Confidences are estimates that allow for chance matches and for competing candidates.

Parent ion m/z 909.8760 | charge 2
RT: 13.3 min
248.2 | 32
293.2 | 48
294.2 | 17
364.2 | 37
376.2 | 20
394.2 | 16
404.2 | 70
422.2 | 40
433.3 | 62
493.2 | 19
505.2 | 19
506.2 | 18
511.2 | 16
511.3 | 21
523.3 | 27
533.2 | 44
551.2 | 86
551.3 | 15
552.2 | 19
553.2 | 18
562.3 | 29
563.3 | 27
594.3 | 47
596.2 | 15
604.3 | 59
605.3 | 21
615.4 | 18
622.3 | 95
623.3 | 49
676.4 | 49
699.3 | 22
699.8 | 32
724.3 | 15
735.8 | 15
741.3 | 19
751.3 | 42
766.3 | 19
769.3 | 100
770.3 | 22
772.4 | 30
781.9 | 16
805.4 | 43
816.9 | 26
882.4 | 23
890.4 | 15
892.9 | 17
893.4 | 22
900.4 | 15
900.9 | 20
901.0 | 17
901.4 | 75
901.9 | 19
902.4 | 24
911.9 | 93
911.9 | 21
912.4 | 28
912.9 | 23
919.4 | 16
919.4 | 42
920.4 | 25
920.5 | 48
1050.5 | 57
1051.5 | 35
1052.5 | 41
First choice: EEYEAFMNENEGTQK (firm, 99%)
Modifications: none; Elemental formula: C76H111N19O31S; Bonds covered: 10 of 14; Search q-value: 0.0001; Source protein: SWR1-complex protein 4 (SWC4, P53201); Protein positions: 126-140; Precursor neutral mass: 1817.737 Da; Stretches of unproven order: E1-Y3, T13-K15
Assignments: b6 (769.3) | b5 (622.3) | b4 (551.2) | b3-H2O (404.2) | y4 (433.3) | b5-H2O (604.3) | y9 (1050.5) | y6 (676.4) | b5 iso1 (623.3) | a5 (594.3) | b4-H2O (533.2) | y7 (805.4) | y8 (919.4) | b6-H2O (751.3) | b3 (422.2) | y9 iso1 (1051.5) | y5 (562.3) | a4 (523.3) | y8 iso1 (920.4) | b7-H2O (882.4) | y12²⁺ (699.3) | b6 iso1 (770.3) | b5-H2O iso1 (605.3) | y3 (376.2) | parent-H2O²⁺ (900.9) | a6 (741.3) | a3 (394.2) | b7 (900.4)

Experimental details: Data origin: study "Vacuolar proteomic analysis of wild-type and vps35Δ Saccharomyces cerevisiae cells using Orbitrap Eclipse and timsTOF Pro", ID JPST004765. Material from Saccharomyces cerevisiae was analysed. Vacuoles isolated from stationary-phase yeast cells; label-free LC-MS/MS acquired on Orbitrap Eclipse and timsTOF Pro for cross-validation. Recorded for this sample: strain: BY4741; material: isolated vacuoles; genotype: vps35 deletion; time: stationary phase. Proteins were proteolysed with trypsin. MS2 resolution: low (0.5 m/z tolerance).